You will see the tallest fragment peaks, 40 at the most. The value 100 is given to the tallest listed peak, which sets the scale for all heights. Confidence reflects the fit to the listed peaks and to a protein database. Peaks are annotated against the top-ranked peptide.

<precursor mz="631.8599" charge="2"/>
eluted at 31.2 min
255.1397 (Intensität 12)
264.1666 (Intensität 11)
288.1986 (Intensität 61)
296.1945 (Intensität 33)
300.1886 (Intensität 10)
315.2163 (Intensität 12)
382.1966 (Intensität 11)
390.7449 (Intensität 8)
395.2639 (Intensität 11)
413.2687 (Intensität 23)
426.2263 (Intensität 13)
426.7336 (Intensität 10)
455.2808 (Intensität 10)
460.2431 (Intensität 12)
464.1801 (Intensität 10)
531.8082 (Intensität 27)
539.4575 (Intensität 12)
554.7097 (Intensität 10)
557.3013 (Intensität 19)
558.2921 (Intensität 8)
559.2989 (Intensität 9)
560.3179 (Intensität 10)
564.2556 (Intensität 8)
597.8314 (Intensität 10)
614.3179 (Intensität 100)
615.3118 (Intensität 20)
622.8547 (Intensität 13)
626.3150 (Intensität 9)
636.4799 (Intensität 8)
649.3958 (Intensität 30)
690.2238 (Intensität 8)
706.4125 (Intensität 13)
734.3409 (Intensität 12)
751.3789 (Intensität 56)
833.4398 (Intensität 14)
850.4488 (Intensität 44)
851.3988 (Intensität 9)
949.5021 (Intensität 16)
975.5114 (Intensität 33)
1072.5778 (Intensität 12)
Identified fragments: 288.1986 -> y2 | 296.1945 -> b3-H2O | 300.1886 -> internal SLV | 395.2639 -> b4-H2O | 413.2687 -> b4 | 460.2431 -> y4 | 531.8082 -> y10++ | 557.3013 -> y5 | 614.3179 -> y6 | 622.8547 -> precursor-H2O++ | 649.3958 -> b6 | 706.4125 -> b7 | 734.3409 -> y7-NH3 | 751.3789 -> y7 | 833.4398 -> y8-NH3 | 850.4488 -> y8 | 949.5021 -> y9 | 975.5114 -> b10
Suggested sequence: LSLVVHGPGDLR
Confidence: 99%
Molecular formula: C56H95N17O16; Calculated monoisotopic mass: 1261.7143 Da; Precursor error: -7.1 ppm; Bond coverage: 8 of 11; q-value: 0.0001; Precursor neutral mass: 1261.705 Da; Residues whose order the peaks leave open: L1-S2, G9-D10, L11-R12

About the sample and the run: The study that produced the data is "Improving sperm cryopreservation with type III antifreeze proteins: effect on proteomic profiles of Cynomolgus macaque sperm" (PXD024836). Sample details: organism: Macaca fascicularis; material: sperm. Digested with trypsin. The experiment used timsTOF Pro as its mass spectrometer.